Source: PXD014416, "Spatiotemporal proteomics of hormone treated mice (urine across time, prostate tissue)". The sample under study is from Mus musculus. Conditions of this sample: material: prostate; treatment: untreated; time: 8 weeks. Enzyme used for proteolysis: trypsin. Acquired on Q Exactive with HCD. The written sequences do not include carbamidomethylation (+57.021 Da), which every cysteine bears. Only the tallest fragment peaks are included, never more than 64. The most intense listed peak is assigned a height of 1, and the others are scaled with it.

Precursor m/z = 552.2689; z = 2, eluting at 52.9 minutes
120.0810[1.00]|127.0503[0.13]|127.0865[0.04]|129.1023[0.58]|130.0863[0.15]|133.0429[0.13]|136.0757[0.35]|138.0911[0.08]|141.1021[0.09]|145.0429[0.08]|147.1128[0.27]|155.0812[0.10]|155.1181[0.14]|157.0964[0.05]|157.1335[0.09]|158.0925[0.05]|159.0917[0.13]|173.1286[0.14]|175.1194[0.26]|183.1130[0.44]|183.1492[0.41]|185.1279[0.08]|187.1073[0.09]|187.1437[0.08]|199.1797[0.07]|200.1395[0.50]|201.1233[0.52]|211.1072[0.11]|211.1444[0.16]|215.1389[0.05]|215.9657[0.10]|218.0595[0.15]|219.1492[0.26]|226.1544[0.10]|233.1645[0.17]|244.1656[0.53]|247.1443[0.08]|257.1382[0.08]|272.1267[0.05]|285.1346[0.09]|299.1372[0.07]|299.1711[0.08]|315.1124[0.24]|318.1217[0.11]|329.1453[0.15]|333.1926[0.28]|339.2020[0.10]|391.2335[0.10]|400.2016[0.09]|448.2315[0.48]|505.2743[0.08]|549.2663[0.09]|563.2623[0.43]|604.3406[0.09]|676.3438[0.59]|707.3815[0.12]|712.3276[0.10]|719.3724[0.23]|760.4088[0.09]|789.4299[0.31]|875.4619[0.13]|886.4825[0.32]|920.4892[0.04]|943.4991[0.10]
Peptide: CGPLIDLCR (0.99)
Formula: C45H78N14O14S2
Theoretical neutral mass: 1102.5263 Da
Mass error: -2.8 ppm
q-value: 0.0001
Organism: Mus musculus
Precursor neutral mass: 1102.523 Da
Interpreted peaks:
133.04 a1
158.09 y1-NH3
175.12 y1
218.06 b2
315.11 b3
318.12 y2-NH3
448.23 y3
563.26 y4
676.34 y5
789.43 y6
886.48 y7
943.50 y8